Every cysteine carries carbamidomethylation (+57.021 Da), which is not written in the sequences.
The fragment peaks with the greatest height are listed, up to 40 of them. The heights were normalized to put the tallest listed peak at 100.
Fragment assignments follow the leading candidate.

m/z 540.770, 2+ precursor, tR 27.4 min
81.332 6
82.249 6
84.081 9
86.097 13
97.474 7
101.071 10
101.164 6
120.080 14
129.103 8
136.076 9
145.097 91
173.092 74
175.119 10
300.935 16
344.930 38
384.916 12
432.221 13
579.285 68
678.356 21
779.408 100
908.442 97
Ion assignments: Q immonium 101.071, F immonium 120.080, a2 145.097, b2 173.092, y1 175.119, y3 432.221, y4 579.285, y5 678.356, y6 779.408, y7 908.442
ID: TAETVFQER, 0.99
Monoisotopic mass: 1079.5247 Da; Share of listed intensity explained: 79%; Cleavages seen: 6 of 8; Residues the ladder does not order: T1-A2, Q7-E8

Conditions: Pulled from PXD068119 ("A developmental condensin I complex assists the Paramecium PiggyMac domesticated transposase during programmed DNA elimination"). In terms of species, the sample is from Paramecium tetraurelia. Proteolysis was carried out with trypsin. These spectra were measured on timsTOF Pro 2.